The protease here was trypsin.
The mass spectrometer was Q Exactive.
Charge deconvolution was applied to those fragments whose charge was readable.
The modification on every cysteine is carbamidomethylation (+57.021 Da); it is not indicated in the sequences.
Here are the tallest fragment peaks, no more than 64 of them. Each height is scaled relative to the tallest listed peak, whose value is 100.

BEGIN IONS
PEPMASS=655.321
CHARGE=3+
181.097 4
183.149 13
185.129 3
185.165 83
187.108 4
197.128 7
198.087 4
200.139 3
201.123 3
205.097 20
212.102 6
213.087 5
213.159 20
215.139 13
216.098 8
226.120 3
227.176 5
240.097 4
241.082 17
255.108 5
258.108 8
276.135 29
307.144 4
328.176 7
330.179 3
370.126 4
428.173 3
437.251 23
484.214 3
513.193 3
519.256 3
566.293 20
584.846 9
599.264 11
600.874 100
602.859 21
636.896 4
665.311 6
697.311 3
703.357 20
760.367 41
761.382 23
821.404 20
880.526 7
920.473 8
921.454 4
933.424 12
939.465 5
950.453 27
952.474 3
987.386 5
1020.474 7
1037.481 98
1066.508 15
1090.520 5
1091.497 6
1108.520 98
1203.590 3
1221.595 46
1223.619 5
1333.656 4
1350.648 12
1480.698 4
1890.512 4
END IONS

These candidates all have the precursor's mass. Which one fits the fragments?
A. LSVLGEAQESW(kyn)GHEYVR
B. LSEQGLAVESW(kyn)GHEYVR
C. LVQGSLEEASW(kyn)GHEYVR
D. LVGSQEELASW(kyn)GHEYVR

D fits best. How many b and y ions match? 7 for A, 7 for B, 8 for C and 10 for D.

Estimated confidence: strong
Ion assignments:
185.129,int. LA
185.165,a(2)
198.087,int. SQ-H2O
213.159,b(2)
216.098,int. SQ
240.097,int. QE-H2O
258.108,int. QE
437.251,y(3)
566.293,y(4)
703.357,y(5)
760.367,y(6)
933.424,y(7)-NH3
950.453,y(7)
1037.481,y(8)
1090.520,y(9)-H2O
1091.497,y(9)-NH3
1108.520,y(9)
1203.590,y(10)-H2O
1221.595,y(10)
1350.648,y(11)